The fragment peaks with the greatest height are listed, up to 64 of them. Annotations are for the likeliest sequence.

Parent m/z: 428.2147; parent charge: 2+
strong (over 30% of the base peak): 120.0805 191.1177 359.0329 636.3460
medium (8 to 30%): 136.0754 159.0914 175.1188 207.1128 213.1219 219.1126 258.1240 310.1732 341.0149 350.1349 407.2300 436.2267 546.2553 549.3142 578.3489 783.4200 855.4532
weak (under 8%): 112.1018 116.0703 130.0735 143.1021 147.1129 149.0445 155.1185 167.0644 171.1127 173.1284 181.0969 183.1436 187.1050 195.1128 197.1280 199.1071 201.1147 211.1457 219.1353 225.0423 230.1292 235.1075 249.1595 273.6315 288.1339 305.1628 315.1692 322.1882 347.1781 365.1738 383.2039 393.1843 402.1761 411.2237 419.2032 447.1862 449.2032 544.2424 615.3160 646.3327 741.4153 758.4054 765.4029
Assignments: 116.0703 y1 +P | 213.1219 y2 +P | 310.1732 y3 +P | 407.2300 y4 +P | 235.1075 b2 +SF | 350.1349 b3 +D | 449.2032 b4 +V | 546.2553 b5 +P | 195.1128 y2-H2O | 207.1128 a2 | 120.0805 F immonium
Top hit: SFDVPPPP [0.85]
Molecular formula: C41H58N8O12; Precursor mass error: -3.0 ppm; Share of listed intensity explained: 25%; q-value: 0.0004; Precursor neutral mass: 854.415 Da

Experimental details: Digestion enzyme: trypsin.